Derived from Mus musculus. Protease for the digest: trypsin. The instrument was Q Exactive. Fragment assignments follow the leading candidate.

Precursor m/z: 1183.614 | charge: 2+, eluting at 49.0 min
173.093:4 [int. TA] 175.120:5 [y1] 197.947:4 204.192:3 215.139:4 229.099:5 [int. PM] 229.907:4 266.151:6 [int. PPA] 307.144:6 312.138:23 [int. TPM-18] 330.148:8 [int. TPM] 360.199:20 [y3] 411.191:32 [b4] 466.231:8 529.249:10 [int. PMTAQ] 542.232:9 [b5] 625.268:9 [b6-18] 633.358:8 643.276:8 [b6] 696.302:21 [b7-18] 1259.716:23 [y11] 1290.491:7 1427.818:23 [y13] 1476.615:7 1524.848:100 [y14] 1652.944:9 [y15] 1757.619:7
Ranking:
1. (pyro)-QTTPMTAQPPAPTFSLLQIGQR: fairly confident
PTMs: cyclisation to pyroglutamate on the N-terminus | Formula: C105H168N28O32S | Bonds covered: 9 of 21 | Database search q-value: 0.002 | Order not fixed by the main ion series: Q1-P4, P10-A11, P12-I19, G20-Q21